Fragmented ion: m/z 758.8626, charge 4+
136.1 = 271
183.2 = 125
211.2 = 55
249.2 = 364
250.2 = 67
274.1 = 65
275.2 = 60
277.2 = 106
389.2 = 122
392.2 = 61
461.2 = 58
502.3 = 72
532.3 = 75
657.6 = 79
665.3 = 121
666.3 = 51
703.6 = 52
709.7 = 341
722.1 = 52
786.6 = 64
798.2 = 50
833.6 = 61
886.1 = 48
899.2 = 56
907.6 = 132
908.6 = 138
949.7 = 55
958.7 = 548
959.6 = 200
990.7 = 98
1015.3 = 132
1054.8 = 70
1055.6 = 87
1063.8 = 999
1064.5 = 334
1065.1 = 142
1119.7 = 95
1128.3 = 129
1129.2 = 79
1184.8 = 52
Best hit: YIDSADLEPITS(+27.99)QEEPVRYHEAWQK
ID confidence: 50%
Competing matches: YIDSADLEPIT(+27.99)SQEEPVRYHEAWQK (confidence 35%)
Too few site-determining ions to place the modification firmly.
Species: Homo sapiens
Fragment annotation (best match): y10++ = 657.6 | y11++ = 722.1 | y12++ = 786.6 | y16++ = 1015.3 | y17++ = 1063.8 | y17+++ = 709.7 | y18++ = 1128.3 | y19++ = 1184.8 | b2 = 277.2 | b3 = 392.2 | b6 = 665.3 | y14-H2O++ = 899.2 | a2 = 249.2 | b8 or y14++ = 907.6 | y15++ or b17++ = 958.7 | imm. Y = 136.1 | b6 isotope = 666.3

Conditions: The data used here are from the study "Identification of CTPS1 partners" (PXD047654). Source organism: Homo sapiens. Protease: trypsin. Run on Orbitrap Fusion, fragmented with HCD. Fragments were measured at unit resolution, so match them within 0.5 m/z.